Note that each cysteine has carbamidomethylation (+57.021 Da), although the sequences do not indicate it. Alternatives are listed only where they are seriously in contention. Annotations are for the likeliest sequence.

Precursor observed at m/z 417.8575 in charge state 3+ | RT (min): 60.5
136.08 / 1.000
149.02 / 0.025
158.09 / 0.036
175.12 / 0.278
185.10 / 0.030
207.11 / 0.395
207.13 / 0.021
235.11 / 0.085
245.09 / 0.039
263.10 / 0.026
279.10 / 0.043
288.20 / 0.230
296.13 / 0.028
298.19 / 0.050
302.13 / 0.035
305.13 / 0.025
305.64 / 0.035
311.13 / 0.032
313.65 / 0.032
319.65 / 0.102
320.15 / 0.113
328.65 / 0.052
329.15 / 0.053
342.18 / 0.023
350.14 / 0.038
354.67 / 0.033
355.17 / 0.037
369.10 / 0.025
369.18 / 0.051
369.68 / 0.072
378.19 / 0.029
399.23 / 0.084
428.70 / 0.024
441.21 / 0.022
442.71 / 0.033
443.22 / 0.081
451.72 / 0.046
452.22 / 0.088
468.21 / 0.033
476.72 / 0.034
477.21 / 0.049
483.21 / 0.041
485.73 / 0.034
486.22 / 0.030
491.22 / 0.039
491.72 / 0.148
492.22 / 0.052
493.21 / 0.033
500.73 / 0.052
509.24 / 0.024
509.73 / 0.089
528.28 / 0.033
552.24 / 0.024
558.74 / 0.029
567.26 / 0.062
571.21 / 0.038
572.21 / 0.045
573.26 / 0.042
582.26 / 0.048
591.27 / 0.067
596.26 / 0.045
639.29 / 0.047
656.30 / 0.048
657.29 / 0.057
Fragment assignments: 175.12 is y1 +R; 288.20 is y2 +I; 441.21 is y3 +E[Cation:Al]; 656.30 is y5 +SQ; 328.65 is y5 2+; 378.19 is y6 2+ +V; 451.72 is y7 2+ +F; 509.24 is y8 2+ +D; 235.11 is b2 +AY; 350.14 is b3 +D; 158.09 is y1-NH3; 319.65 is y5-H2O 2+; 369.18 is y6-H2O 2+; 442.71 is y7-H2O 2+; 207.11 is a2; 263.10 is DF internal; 279.10 is YD internal; 369.10 is SQE[Cation:Al] internal; 136.08 is immonium Y
Suggested sequence: AYDFVSQEIR and an aluminium ion in place of three protons (+23.958 Da), position not fixed by the fragments
Assignment confidence: 90%
Other candidates: none found

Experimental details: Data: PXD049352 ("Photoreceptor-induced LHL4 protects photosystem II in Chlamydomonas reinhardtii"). Sample origin: Chlamydomonas reinhardtii. The digesting enzyme was trypsin. MS used: Orbitrap Exploris 480.